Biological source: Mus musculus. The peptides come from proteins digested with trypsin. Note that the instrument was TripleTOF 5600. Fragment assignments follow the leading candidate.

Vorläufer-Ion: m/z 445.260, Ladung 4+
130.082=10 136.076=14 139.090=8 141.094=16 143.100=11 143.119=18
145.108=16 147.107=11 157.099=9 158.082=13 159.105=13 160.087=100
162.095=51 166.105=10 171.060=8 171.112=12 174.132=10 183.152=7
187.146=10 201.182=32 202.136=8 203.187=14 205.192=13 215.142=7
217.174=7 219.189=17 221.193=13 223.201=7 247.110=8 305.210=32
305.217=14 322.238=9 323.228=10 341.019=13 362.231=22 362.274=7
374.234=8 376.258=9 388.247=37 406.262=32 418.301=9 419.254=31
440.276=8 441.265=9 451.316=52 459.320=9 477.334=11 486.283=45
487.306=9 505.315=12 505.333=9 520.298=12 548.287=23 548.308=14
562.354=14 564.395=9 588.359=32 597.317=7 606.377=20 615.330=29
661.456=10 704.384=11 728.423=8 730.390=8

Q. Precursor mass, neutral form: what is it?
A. 1777.011 Da [(m/z − 1.00728) × 4].

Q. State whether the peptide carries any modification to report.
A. Yes, list an iTRAQ 8-plex tag on the N-terminus and an iTRAQ 8-plex tag on K11.

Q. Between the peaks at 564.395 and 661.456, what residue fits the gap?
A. That is a gap of 97.061, so it matches proline (P) (residue mass 97.053).

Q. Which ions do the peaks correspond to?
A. 451.316 -> y1, 564.395 -> y2, 661.456 -> y3, 388.247 -> y4++, 419.254 -> b1, 548.308 -> b2, 704.384 -> b4, 520.298 -> a2, 305.210 -> intact tag

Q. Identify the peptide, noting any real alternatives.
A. [iTRAQ8plex]-NEVGLADNPLK[iTRAQ8plex] (99%)

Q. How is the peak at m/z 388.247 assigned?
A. The ion y4++ gives the peak at m/z 388.247; it corresponds to the last 4 residues (NPLK), charge 2+.

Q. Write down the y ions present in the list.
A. y1, y2, y3 and y4.